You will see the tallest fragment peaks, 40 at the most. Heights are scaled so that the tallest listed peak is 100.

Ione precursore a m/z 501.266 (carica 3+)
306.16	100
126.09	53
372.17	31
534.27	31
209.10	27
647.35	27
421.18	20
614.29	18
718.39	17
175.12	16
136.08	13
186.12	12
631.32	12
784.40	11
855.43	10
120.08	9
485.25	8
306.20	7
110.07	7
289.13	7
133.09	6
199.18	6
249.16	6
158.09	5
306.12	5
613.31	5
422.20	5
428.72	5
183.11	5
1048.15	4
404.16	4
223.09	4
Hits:
- AHYLEK[Acetyl]ALLDMR	confident
Formula: C67H108N18O19S | Calculated mass: 1500.7759 Da | Matched intensity: 82% | From protein: Carnitine O-acetyltransferase (Crat, P47934) | Position in protein: 604-615 | Protein's organism: Mus musculus | Precursor neutral mass: 1500.776 Da | Peptide ends: one end was not made by the enzyme | Stretches of unproven order: A1-H2
Ions assigned:
306.16	100 y2
126.09	53 immonium K(ac)-NH3
372.17	31 b3
534.27	31 y4
209.10	27 b2
647.35	27 y5
421.18	20 y3
614.29	18 b5
718.39	17 y6
175.12	16 y1
136.08	13 immonium Y
186.12	12 none
631.32	12 none
784.40	11 b6
855.43	10 b7
120.08	9 none
485.25	8 b4
306.20	7 none
110.07	7 immonium H
289.13	7 y2-NH3
133.09	6 none
199.18	6 none
249.16	6 none
158.09	5 y1-NH3
306.12	5 none
613.31	5 none
422.20	5 none
428.72	5 none
183.11	5 none
1048.15	4 none
404.16	4 y3-NH3
223.09	4 none

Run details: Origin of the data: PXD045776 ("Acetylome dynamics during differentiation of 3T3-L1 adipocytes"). The sample analysed here came from Mus musculus. The study follows how protein lysine acetylation changes during differentiation of mouse 3T3-L1 preadipocytes into mature adipocytes. Cells were sampled at the start of differentiation (day 0), an intermediate stage (day 5) and a terminal stage (day 10) in triplicate, and acetylated peptides were enriched and quantified label-free. Experimental condition: strain: 3T3-L1; material: differentiating adipocyte cells; extract: acetyl-lysine peptide immunoaffinity enrichment. Protease for the digest: trypsin. Spectra were acquired on Q Exactive HF.